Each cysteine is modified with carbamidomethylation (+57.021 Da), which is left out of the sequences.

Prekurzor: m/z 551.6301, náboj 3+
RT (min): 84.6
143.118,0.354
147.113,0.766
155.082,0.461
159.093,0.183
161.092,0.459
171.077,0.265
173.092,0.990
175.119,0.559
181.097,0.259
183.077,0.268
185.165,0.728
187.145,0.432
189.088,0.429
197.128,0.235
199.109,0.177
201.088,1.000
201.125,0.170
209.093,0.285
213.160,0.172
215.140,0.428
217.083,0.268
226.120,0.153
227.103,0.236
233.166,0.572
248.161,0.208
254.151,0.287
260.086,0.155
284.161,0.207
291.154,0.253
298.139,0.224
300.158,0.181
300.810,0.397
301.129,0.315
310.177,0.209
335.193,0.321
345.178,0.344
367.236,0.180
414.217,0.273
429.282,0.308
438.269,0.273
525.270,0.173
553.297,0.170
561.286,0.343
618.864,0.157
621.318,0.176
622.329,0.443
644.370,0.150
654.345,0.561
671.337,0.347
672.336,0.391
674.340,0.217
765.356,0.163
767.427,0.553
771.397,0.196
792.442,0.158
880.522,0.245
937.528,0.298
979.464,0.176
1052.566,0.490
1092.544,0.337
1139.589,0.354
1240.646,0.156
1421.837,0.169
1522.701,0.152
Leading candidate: EAVITSN[Deamidated]GLLTDKYK (99%)
Modified residues: deamidation on N7
Chemical formula: C73H121N17O26
Precursor mass error: +1.0 ppm
Intensity explained: 36%
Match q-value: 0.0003
Order not shown by the fragments: E1-A2
Explained peaks: 147.113 y1, 173.092 a2, 183.077 b2-H2O, 201.088 b2, 260.086 int SN[Deamidated]G, 300.158 b3, 310.177 y2, 345.178 int TDK, 438.269 y3, 553.297 y4, 561.286 y10-H2O^2, 654.345 y5, 767.427 y6, 880.522 y7, 937.528 y8, 1052.566 y9, 1139.589 y10, 1240.646 y11

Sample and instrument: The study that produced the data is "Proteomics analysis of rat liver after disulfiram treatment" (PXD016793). Organism: Rattus norvegicus. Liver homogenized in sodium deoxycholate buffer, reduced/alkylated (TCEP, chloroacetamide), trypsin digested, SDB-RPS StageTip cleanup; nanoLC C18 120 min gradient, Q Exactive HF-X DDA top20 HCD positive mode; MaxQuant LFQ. Digestion protease: trypsin. Fragmented by HCD.